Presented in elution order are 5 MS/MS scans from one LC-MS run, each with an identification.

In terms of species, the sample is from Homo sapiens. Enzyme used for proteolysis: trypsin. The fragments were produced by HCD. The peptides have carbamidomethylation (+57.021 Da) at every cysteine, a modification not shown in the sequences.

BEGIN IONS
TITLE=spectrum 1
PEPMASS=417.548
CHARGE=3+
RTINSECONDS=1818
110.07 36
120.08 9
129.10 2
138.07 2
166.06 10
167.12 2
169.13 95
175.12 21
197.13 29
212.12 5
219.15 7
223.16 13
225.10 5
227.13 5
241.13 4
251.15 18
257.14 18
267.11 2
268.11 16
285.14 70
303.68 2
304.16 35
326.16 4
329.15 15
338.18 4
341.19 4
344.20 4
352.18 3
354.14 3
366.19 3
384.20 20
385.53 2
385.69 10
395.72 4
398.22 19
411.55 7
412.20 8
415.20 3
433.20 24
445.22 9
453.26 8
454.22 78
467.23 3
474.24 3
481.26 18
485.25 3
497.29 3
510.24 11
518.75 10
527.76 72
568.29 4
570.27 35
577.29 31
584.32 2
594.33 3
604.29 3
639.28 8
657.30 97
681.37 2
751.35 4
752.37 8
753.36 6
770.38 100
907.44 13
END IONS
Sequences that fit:
1) PVFHLSHEER: secure
Chemical formula: C56H83N17O16; Neutral mass: 1249.622 Da
Ions assigned: 770.38 y6; 657.30 y5; 169.13 a2; 454.22 y7^2; 527.76 y8^2; 285.14 int FH; 110.07 imm(H); 570.27 y4; 304.16 y2; 577.29 y9^2; 197.13 b2; 433.20 y3; 175.12 y1; 384.20 int VFH; 398.22 int FHL; 481.26 b4; 251.15 int HL; 257.14 int FH-CO; 329.15 y5^2; 907.44 y7; 223.16 int HL-CO; 518.75 y8-H2O^2; 385.69 y6^2; 120.08 imm(F); 445.22 y7-H2O^2; 639.28 y5-H2O; 752.37 y6-H2O; 453.26 a4; 411.55 precursor-H2O^3; 753.36 y6-NH3; 225.10 int SH; 338.18 int HLS; 344.20 b3; 568.29 y9-H2O^2; 241.13 b4^2; 341.19 b6^2; 485.25 int FHLS; 352.18 y8^3; 497.29 int VFHL; 354.14 int SHE; 415.20 y3-H2O; 474.24 b8^2; 267.11 int HE; 681.37 b6

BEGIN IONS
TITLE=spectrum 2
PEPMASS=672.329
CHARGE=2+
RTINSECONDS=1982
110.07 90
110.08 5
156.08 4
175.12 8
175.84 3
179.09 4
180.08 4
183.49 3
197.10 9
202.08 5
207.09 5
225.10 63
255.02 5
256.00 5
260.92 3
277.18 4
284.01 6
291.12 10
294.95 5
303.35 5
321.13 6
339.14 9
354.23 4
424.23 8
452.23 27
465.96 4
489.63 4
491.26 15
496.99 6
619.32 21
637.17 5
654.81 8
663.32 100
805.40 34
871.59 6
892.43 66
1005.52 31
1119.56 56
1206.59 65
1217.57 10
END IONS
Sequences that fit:
1) HSNLSWQSQTR: secure
Chemical formula: C56H86N20O19; Neutral mass: 1342.643 Da
Ions assigned: 663.32 precursor-H2O^2; 110.07 imm(H); 892.43 y7; 1206.59 y10; 225.10 b2; 1119.56 y9; 805.40 y6; 1005.52 y8; 452.23 b4; 619.32 y5; 491.26 y4; 339.14 b3; 197.10 a2; 424.23 a4; 175.12 y1; 321.13 b3-H2O; 202.08 int SN; 207.09 b2-H2O

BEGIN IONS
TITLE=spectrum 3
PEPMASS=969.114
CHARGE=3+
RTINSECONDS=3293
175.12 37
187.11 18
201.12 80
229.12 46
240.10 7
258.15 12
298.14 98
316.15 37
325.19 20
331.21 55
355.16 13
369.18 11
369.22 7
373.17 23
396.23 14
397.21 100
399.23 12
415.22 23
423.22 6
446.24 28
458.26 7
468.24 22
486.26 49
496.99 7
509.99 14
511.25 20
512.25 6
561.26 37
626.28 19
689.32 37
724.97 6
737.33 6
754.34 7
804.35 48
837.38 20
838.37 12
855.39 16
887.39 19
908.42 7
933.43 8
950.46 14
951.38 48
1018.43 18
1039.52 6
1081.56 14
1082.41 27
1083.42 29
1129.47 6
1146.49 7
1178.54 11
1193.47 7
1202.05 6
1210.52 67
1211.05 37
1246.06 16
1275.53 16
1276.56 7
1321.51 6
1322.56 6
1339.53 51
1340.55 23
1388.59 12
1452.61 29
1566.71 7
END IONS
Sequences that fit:
1) DISVAPLNADDQTLLEQMM[Oxidation]DQDDGVR: probable
Chemical formula: C118H193N33O48S2; Neutral mass: 2904.320 Da
Ions assigned: 397.21 b4-H2O; 298.14 b3-H2O; 201.12 a2; 331.21 y3; 1339.53 y11; 486.26 b5; 804.35 y7; 951.38 y8; 229.12 b2; 561.26 y5; 175.12 y1; 316.15 b3; 689.32 y6; 1452.61 y12; 446.24 y4; 415.22 b4; 468.24 b5-H2O; 325.19 int PLN; 511.25 int PLNAD; 626.28 int PLNADD; 887.39 y8-CH4SO; 187.11 int SV; 1018.43 y9-CH4SO; 1275.53 y11-CH4SO; 1246.06 y22^2; 396.23 int APLN; 258.15 int SVA; 1146.49 y10-CH4SO; 458.26 a5; 1321.51 y11-H2O

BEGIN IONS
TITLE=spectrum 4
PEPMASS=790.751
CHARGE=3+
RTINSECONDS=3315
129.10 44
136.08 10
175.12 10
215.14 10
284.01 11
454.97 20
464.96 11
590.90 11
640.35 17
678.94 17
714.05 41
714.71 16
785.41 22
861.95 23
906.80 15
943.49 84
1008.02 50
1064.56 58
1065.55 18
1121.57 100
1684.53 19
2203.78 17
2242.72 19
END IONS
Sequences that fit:
1) KNLEYAATVLESVYIDETRR: probable
Chemical formula: C104H168N28O35; Neutral mass: 2369.231 Da
Ions assigned: 1121.57 y19^2; 943.49 y16^2; 1064.56 y18^2; 1008.02 y17^2; 861.95 y15^2; 175.12 y1; 136.08 imm(Y)

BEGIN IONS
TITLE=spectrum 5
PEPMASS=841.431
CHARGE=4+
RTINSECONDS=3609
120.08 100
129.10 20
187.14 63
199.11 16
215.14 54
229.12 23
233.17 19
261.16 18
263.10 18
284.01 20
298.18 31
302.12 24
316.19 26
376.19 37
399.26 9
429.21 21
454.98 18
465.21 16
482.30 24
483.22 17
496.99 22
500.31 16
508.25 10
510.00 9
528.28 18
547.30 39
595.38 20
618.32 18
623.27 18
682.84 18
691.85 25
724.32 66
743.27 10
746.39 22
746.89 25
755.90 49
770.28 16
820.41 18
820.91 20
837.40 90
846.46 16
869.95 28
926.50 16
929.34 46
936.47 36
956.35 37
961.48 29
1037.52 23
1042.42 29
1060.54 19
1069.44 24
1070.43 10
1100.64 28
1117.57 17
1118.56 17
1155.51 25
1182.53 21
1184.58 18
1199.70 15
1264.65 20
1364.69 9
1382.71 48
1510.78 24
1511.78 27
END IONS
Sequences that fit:
1) KSTMVAQSQVGFIDFIVEPTFTVLTDMTEK: secure
Chemical formula: C151H240N34O48S2; Neutral mass: 3361.695 Da
Ions assigned: 120.08 imm(F); 837.40 y7; 724.32 y6; 187.14 int LT-CO; 215.14 int LT; 1382.71 y12; 547.30 b5; 376.19 int FID; 936.47 y8; 961.48 b9; 746.89 b14^2; 691.85 y12^2; 1037.52 y9; 229.12 int ID; 746.39 b7; 129.10 y1-H2O; 820.91 b15^2 iso1; 1264.65 b12; 1060.54 b10; 233.17 int FI-CO; 618.32 b6; 623.27 y5; 263.10 int DF; 682.84 y12-H2O^2; 1184.58 y10; 261.16 int FI; 820.41 b15^2; 1117.57 b11; 199.11 b2-NH3; 926.50 b17^2; 508.25 y4; 1364.69 y12-H2O